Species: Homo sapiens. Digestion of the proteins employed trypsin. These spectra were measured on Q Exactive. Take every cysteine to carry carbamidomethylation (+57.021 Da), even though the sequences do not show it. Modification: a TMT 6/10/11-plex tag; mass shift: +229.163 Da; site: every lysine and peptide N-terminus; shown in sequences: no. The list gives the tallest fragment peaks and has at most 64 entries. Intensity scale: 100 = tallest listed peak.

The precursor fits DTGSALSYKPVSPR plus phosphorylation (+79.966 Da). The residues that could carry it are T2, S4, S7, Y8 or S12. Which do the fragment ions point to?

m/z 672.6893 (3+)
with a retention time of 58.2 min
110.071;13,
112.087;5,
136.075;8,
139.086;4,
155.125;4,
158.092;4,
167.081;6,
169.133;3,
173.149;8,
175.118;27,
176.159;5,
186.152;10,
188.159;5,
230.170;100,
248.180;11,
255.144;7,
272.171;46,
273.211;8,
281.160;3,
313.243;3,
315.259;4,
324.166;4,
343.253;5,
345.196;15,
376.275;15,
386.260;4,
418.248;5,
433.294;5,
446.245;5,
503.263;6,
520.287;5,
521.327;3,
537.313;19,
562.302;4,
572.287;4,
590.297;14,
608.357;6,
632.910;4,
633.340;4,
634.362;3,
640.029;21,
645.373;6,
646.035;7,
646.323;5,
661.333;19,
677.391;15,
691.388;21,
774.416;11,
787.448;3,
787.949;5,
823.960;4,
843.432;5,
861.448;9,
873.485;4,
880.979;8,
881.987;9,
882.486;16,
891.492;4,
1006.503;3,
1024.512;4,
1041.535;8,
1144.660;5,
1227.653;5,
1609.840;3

Ion(s) b9²⁺ at 691.388 and b8 at 1024.512: match for S12, no match for Y8. Take b9²⁺ at 691.388, b7 at 861.448 and b8 at 1024.512: this evidence fits S12 and not S7. When tested against b4 at 590.297, b5 at 661.333 and b9²⁺ at 691.388, the placement at S12 holds and the placement at S4 does not. Assigned site S12: DTGSALSYKPVS(+79.97)PR.

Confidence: very high
Peak assignments:
112.087  immonium R-NH3
136.075  immonium Y
158.092  y1-NH3
175.118  y1
230.170  cleaved tag
255.144  y2-NH3
272.171  y2
345.196  b1
418.248  a2
446.245  b2
503.263  b3
521.327  int(YK)
537.313  y5-H3PO4
562.302  a4
572.287  b4-H2O
590.297  b4
608.357  int(SYK)
633.340  a5
640.029  p-H3PO4³⁺
661.333  b5
691.388  b9²⁺
774.416  b6
787.448  y13-H3PO4²⁺
787.949  y13-H3PO4²⁺ isotope
823.960  b12-H3PO4²⁺
843.432  b7-H2O
861.448  b7
1006.503  b8-H2O
1024.512  b8
1144.660  y8-H3PO4